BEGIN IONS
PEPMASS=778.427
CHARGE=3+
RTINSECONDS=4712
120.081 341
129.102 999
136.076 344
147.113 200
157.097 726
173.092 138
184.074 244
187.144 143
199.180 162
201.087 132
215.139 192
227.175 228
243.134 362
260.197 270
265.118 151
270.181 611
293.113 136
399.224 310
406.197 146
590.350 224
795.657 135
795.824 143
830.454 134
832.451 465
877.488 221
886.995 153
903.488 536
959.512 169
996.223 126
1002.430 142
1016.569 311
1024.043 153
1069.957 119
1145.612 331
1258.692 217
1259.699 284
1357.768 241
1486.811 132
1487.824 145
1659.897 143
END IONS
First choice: [Carbamyl]-ILEYLTAEVLELAGNASKDLK
Probability correct: 0.99
PTMs: carbamylation on the N-terminus; Formula: C104H173N25O35; Bond coverage: 13 of 20; Precursor neutral mass: 2332.259 Da
Fragment matches:
m/z 129.102: a1
m/z 136.076: imm. Y
m/z 147.113: y1
m/z 157.097: b1
m/z 173.092: internal-TA
m/z 187.144: internal-LT-CO
m/z 201.087: internal-AE
m/z 215.139: internal-LT
m/z 243.134: internal-LE
m/z 260.197: y2
m/z 265.118: internal-EY-CO
m/z 270.181: b2
m/z 293.113: internal-EY
m/z 399.224: b3
m/z 406.197: internal-LEY
m/z 590.350: y5
m/z 832.451: y8
m/z 877.488: y17-H2O^2
m/z 903.488: y9
m/z 959.512: y18-NH3^2
m/z 1016.569: y10
m/z 1145.612: y11
m/z 1258.692: y12
m/z 1259.699: y12 iso1
m/z 1357.768: y13
m/z 1486.811: y14
m/z 1487.824: y14 iso1

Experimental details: This sample is of Homo sapiens origin. Precursors were fragmented using HCD.